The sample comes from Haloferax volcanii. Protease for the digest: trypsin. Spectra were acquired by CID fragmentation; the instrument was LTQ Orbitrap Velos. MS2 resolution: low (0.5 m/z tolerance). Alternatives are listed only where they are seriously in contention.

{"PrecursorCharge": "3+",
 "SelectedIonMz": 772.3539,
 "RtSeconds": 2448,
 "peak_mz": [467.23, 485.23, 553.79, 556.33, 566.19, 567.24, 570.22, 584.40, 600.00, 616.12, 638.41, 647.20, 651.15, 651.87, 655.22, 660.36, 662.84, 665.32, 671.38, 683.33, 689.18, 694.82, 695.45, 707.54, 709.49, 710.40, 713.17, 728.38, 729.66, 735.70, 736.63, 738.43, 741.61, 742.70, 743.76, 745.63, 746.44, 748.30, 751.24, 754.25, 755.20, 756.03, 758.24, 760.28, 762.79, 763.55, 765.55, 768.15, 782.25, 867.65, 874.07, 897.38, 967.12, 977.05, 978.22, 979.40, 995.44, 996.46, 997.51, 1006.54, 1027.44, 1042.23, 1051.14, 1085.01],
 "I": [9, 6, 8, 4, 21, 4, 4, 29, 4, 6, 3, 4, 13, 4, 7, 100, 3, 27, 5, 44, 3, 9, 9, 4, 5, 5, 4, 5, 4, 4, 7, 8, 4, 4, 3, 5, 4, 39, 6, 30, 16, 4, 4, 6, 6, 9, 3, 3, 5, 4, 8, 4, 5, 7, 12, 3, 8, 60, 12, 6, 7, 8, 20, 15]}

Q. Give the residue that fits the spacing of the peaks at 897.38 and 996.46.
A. The gap is 99.08, which matches valine (V), residue mass 99.07.

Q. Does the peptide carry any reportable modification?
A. Yes, the peptide bears oxidation on M16.

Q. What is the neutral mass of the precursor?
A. By the relation M = (m/z − 1.00728) × 3, M is 2314.040 Da.

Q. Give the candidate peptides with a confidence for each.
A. DVPAGETVAGVPARPM[+15.9949]SGDETDGA
Posterior probability: 99%

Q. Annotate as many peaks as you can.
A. 751.24 is y8, 995.44 is y10, 660.36 is y13 2+, 738.43 is y15 2+, 1051.14 is y22 2+, 897.38 is b10, 996.46 is b11, 1085.01 is b22 2+, 997.51 is b11 M+1

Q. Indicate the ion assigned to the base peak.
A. The ion observed at m/z 660.36 is y13 2+. It represents the last 13 residues (PARPMSGDETDGA), charge 2+.

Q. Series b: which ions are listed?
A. b10, b11 and b22.

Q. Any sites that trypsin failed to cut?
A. No missed sites.

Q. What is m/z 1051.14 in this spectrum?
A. That peak, m/z 1051.14, is y22 2+: the last 22 residues (PAGETVAGVPARPMSGDETDGA), charge 2+.